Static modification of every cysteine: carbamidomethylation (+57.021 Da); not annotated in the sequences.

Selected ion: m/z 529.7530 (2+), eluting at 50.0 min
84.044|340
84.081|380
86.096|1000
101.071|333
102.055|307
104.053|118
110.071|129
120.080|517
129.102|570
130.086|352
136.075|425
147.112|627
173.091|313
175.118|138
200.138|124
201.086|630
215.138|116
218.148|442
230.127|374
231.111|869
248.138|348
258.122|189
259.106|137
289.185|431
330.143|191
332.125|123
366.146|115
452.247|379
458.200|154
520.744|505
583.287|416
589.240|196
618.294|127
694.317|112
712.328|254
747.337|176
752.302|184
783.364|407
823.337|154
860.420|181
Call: QFAEMYAAK
Chance of being right: 99%
Close rivals: n/a
Monoisotopic mass: 1057.4903 Da
Mass error: +1.1 ppm
Intensity explained: 76%
Bond coverage: 7 of 8
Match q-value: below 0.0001
Neutral mass: 1057.491 Da
Residues the ladder does not order: Q1-F2
Fragment ions: 84.044 immonium E-H2O, 84.081 immonium K-NH3, 101.071 a(1), 102.055 immonium E, 104.053 immonium M, 120.080 immonium F, 129.102 y(1)-H2O, 130.086 y(1)-NH3, 136.075 immonium Y, 147.112 y(1), 173.091 int AE-CO, 200.138 y(2)-H2O, 201.086 int AE, 218.148 y(2), 248.138 a(2), 258.122 b(2)-H2O, 259.106 b(2)-NH3, 289.185 y(3), 330.143 b(3)-NH3, 332.125 int AEM, 366.146 int MYA, 452.247 y(4), 458.200 b(4)-H2O, 520.744 precursor-H2O^2, 583.287 y(5), 589.240 b(5)-H2O, 694.317 y(6)-H2O, 712.328 y(6), 752.302 b(6)-H2O, 783.364 y(7), 823.337 b(7)-H2O

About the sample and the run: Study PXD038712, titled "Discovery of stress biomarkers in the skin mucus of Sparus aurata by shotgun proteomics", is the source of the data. Sample organism: Sparus aurata. Experimental condition: material: skin mucus; treatment: repeated net-handling. The peptides come from proteins digested with trypsin. The spectra were recorded on Q Exactive.